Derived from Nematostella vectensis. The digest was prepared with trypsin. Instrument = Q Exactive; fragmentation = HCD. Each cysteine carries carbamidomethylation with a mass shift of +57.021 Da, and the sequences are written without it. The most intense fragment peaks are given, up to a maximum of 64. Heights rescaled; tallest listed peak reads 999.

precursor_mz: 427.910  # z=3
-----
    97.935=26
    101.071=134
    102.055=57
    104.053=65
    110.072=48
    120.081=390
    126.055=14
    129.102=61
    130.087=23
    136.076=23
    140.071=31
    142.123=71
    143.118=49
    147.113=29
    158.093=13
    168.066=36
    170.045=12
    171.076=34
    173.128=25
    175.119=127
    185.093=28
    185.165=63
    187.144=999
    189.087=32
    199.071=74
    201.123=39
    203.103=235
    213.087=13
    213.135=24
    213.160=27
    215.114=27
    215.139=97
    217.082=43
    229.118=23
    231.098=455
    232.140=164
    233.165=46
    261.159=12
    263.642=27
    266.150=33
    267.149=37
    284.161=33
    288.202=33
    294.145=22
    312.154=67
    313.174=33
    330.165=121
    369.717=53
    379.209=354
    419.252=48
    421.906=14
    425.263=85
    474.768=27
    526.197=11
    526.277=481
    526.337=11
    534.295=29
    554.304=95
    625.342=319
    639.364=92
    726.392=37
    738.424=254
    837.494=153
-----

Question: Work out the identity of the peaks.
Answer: y1 +R (175.119); y2 +I (288.202); y3 +H (425.263); y3^2 (213.135); y4 +E (554.304); y5 +A (625.342); y5^2 (313.174); y6 +I (738.424); y6^2 (369.717); y7 +V (837.494); y7^2 (419.252); y9^2 +TE (534.295); b2 +TI (215.139); y1-NH3 (158.093); y8-H2O^2 (474.768); a2 (187.144); precursor-H2O^3 (421.906); VI-CO internal (185.165); EV-CO internal (201.123); TE-CO internal (203.103); TE-H2O internal (213.087); VI internal (213.160); EV internal (229.118); TE internal (231.098); imm E (102.055); imm H (110.072)

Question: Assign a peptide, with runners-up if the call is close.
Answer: TITEVIAEHIR
Confidence: high, 99%
Another precursor seems to contribute: ESIFFGR, charge 2, m/z 428.22; its peaks: b2 (217.082); y2 (232.140); b3 (330.165); y3 (379.209); y4 (526.277); y5 (639.364); y6 (726.392)